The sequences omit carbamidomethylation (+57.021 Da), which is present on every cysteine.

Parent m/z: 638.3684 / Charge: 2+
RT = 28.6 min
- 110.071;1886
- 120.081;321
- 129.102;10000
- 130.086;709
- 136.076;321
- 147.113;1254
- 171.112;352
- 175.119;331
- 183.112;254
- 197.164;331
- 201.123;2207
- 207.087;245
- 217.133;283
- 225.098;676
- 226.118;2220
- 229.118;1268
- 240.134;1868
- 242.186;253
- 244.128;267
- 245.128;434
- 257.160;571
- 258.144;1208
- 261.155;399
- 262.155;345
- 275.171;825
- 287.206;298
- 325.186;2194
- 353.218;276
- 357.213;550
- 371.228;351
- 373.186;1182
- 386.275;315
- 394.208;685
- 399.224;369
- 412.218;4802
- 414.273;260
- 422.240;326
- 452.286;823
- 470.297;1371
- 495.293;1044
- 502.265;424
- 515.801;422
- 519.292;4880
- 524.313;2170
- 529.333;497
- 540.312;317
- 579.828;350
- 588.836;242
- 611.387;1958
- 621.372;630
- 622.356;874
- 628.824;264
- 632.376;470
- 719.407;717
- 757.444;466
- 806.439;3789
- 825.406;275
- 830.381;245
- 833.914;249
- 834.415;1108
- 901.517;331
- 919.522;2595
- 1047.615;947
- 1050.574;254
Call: VEKLSSLPFQK
How sure: 0.99
Modifications: none
Chemical formula: C59H98N14O17
Protein match: Nuclear transport factor 2 (NUTF2, P61970)
Protein positions: 53-63
Taxon: Homo sapiens
Observed mass: 1274.722 Da
Ions assigned: 129.10: y1-H2O, 519.29: y4, 806.44: y7, 919.52: y8, 201.12: a2, 524.31: y9 2+, 470.30: b4, 229.12: b2, 147.11: y1, 258.14: y2-NH3, 373.19: internal PFQ, 1047.62: y9, 275.17: y2, 452.29: b4-H2O, 719.41: y6, 130.09: y1-NH3, 257.16: y2-H2O, 357.21: b3, 632.38: y5, 757.44: b7, 245.13: internal PF, 502.27: y4-NH3, 515.80: y9-NH3 2+, 371.23: internal EKL, 579.83: y10-H2O 2+, 901.52: y8-H2O, 422.24: y3, 120.08: imm(F), 217.13: internal PF-CO, 353.22: internal EKL-H2O, 242.19: internal KL, 588.84: y10 2+

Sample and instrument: Sample origin: Homo sapiens. Conditions of this sample: material: urine; clinical group: healthy; extract: protein fraction (ultrafiltration retentate, digested); fraction: fraction 6; method: LC-MS/MS, Q Exactive. The fragmentation method was HCD.